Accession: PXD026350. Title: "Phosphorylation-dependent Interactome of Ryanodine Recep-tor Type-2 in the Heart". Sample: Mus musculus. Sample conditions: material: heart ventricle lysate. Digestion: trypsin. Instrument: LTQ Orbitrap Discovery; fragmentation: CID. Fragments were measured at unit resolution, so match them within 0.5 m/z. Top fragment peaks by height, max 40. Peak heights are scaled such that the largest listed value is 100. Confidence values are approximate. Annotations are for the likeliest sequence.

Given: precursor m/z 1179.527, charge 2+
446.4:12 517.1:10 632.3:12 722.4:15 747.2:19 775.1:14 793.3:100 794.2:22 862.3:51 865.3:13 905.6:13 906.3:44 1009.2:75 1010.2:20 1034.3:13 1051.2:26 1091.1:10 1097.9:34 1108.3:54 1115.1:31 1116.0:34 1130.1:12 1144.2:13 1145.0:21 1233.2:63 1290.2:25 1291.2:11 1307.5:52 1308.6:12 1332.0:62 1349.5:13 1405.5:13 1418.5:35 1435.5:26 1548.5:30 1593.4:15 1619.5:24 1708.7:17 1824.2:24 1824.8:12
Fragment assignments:
m/z 517.1: y5
m/z 632.3: y6
m/z 747.2: y7
m/z 793.3: b6-NH3
m/z 794.2: b6-NH3+i
m/z 862.3: y8
m/z 865.3: y16-H2O^2
m/z 906.3: b7-NH3
m/z 1009.2: y9
m/z 1010.2: y9+i
m/z 1034.3: b8-NH3
m/z 1051.2: b8
m/z 1108.3: y10
m/z 1307.5: y12
m/z 1308.6: y12+i
m/z 1349.5: b11
m/z 1418.5: y13-NH3
m/z 1435.5: y13
m/z 1548.5: y14
m/z 1619.5: y15
m/z 1708.7: b14-H2O
Proposed peptides:
1) QFYD[Carbamidomethyl]QALQQAVM[Oxidation]DDDANNAK 0.35
2) [Carbamidomethyl]-QFYDQALQQAVM[Oxidation]DDDANNAK 0.10